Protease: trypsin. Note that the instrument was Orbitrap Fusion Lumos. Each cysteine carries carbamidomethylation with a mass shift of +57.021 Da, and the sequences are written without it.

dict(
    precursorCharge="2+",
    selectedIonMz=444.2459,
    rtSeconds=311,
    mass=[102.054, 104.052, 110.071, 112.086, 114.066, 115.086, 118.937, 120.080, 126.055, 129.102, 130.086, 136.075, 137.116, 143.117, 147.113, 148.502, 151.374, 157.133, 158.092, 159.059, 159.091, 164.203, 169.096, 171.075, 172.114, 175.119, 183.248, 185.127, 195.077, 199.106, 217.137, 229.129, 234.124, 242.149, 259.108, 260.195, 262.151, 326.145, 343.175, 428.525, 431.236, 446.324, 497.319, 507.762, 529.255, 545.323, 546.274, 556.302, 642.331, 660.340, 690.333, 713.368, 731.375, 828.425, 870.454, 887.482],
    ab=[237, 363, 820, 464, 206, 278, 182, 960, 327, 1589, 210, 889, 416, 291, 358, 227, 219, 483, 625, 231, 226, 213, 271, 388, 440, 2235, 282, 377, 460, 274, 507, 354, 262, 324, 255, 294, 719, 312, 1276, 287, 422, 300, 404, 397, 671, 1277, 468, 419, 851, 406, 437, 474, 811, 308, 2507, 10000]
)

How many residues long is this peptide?
The peptide is 7 residues long.

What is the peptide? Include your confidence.
RADWLAR (confidence 99%)

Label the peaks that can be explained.
175.119: y1
545.323: y4
660.340: y5
731.375: y6
343.175: b3
529.255: b4
642.331: b5
713.368: b6
158.092: y1-NH3
229.129: y2-NH3
326.145: b3-NH3
887.482: precursor
112.086: Imm-R-NH3
159.091: Imm-W

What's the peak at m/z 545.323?
The signal at m/z 545.323 is annotated y4: the last 4 residues (WLAR), charge 1+.

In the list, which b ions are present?
b3, b4, b5 and b6.